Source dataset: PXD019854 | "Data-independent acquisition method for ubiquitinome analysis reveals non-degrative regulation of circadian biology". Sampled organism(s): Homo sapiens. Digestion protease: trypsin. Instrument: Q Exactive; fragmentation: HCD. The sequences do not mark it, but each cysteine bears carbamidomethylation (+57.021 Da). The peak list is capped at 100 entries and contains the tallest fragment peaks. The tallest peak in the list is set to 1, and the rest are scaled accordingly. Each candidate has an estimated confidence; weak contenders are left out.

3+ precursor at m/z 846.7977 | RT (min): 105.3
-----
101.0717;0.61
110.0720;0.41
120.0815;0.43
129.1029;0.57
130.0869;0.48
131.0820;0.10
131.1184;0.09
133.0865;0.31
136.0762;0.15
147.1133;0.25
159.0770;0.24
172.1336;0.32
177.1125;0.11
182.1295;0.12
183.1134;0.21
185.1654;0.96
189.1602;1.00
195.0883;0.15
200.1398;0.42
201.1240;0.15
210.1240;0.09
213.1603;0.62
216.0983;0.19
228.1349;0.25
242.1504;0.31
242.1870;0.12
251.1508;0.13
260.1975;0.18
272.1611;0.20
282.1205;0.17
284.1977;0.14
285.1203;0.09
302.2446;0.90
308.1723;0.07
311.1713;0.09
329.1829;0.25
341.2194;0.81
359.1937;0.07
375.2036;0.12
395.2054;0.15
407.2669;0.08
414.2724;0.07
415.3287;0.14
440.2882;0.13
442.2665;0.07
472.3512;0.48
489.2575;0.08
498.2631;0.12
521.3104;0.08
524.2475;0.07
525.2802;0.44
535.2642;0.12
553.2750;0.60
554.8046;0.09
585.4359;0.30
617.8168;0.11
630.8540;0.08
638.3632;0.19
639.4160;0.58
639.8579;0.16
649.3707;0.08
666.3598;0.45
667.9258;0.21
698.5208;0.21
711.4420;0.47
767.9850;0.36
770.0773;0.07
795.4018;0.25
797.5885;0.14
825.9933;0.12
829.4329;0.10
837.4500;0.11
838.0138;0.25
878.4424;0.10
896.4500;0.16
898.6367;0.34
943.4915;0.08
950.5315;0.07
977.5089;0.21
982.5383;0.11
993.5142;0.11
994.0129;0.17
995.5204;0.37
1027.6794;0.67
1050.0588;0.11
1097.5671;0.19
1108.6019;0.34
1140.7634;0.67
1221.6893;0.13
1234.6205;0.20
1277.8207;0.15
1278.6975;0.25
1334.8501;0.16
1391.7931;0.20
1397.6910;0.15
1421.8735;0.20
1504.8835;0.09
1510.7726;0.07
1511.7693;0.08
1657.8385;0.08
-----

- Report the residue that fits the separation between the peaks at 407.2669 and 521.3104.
  Spacing 114.0435 -> asparagine (N), residue mass 114.0429.

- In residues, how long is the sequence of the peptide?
  Peptide length = 21 residues.

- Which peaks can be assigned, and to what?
  101.07 -> imm. Q | 110.07 -> imm. H | 120.08 -> imm. F | 129.10 -> y1-H2O | 130.09 -> y1-NH3 | 136.08 -> imm. Y | 147.11 -> y1 | 185.17 -> a2 | 213.16 -> b2 | 242.19 -> y2-H2O | 260.20 -> y2 | 311.17 -> int. LTN-H2O | 329.18 -> int. LTN | 341.22 -> b3 | 375.20 -> int. NIF | 407.27 -> y3 | 440.29 -> b4 | 442.27 -> int. QVLT | 521.31 -> y4 | 617.82 -> y10++ | 649.37 -> y5 | 829.43 -> y13++ | 982.54 -> y8 | 993.51 -> y16++ | 994.01 -> y16++ isotope | 1050.06 -> y17++ | 1097.57 -> y9 | 1234.62 -> y10 | 1397.69 -> y11 | 1510.77 -> y12 | 1511.77 -> y12 isotope | 1657.84 -> y13

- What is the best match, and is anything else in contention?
  VLQVLTNIFLYHDFSVQNFIK
Posterior probability: 0.99